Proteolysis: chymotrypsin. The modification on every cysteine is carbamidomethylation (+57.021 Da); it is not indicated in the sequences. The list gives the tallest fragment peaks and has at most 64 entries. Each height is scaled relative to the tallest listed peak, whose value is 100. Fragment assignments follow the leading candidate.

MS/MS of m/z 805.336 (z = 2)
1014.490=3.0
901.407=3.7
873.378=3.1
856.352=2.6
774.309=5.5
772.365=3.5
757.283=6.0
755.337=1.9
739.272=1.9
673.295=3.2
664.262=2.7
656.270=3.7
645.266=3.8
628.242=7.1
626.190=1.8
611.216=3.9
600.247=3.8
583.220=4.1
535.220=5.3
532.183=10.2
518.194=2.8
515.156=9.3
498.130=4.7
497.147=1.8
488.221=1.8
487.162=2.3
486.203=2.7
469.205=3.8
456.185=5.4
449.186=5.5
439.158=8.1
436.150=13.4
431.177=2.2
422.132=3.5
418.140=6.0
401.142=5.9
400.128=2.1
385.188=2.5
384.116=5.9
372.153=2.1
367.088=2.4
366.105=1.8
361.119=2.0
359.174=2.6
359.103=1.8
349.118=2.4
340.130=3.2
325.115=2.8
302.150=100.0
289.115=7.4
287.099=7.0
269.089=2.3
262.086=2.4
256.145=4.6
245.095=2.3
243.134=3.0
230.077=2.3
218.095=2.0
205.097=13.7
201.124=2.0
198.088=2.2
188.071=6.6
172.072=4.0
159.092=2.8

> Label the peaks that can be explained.
302.150 = y2, 205.097 = y1, 436.150 = internal SSNM[+15.9949], 532.183 = b5, 515.156 = b5-NH3, 289.115 = internal SSN, 628.242 = b6-NH3, 287.099 = b3, 418.140 = internal GDNM, 757.283 = b7-NH3, 384.116 = b4-NH3, 401.142 = b4, 449.186 = y3, 774.309 = b7, 172.072 = b2, 645.266 = b6, 901.407 = y8-CH4SO, 772.365 = y7-CH4SO, 673.295 = y6-CH4SO, 873.378 = b8, 243.134 = internal LE, 1014.490 = y9-CH4SO, 159.092 = Imm-W, 359.174 = internal NML, 856.352 = b8-NH3, 385.188 = y3-CH4SO, 262.086 = internal NM[+15.9949], 349.118 = internal SNM[+15.9949], 230.077 = internal DN, 245.095 = internal M[+15.9949]P, 269.089 = b3-H2O, 431.177 = y3-H2O, 361.119 = internal DNM, 488.221 = internal NMLE

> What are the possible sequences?
#1 NGDNMLEVSSNM[+15.9949]PW (confidence 99%)

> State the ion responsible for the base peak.
m/z 302.150 is identified as y2, representing the last 2 residues (PW), charge 1+.